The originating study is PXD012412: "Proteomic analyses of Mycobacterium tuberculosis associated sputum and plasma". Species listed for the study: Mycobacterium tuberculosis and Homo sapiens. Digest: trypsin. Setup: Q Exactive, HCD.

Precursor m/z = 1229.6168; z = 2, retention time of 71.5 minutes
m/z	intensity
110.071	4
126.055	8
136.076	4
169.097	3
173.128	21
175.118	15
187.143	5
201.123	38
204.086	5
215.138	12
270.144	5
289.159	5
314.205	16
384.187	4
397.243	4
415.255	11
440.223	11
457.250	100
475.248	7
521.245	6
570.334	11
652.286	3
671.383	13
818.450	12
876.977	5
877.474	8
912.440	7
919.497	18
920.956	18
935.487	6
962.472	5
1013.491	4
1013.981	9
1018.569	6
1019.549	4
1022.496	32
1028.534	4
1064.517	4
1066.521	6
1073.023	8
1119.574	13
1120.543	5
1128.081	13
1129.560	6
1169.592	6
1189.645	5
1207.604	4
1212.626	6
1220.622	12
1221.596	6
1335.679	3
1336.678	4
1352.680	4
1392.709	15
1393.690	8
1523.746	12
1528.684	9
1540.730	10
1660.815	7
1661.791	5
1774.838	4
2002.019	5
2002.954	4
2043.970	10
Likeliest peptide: TVLTPATNHMGN(+203.08)VTFTIPANR - probable
Formula: C106H172N30O35S; Monoisotopic mass: 2457.2322 Da; Error: -5.4 ppm; Intensity explained: 74%; Backbone bonds with an ion: 16 of 20; Protein's organism: Homo sapiens; Neutral mass: 2457.219 Da
Peaks accounted for: 110.071 [imm H], 169.097 [int. PA], 173.128 [a2], 175.118 [y1], 187.143 [int. LT-CO], 201.123 [b2], 215.138 [int. LT], 270.144 [int. TPA], 289.159 [y2], 314.205 [b3], 384.187 [int. PATN], 397.243 [b4-H2O], 415.255 [b4], 440.223 [y4-NH3], 457.250 [y4], 521.245 [int. PATNH], 570.334 [y5], 652.286 [int. PATNHM], 671.383 [y6], 818.450 [y7], 919.497 [y8], 935.487 [b9], 1013.491 [y17-H2O++], 1013.981 [y17-NH3++], 1018.569 [y9], 1022.496 [y17++], 1064.517 [y18-NH3++], 1066.521 [b10], 1073.023 [y18++], 1120.543 [y19-H2O++], 1129.560 [y19++], 1220.622 [prec-H2O++], 1335.679 [y10], 1336.678 [y10 isotope], 1392.709 [y11], 1523.746 [y12], 1660.815 [y13], 1774.838 [y14], 2002.019 [b17], 2043.970 [y17]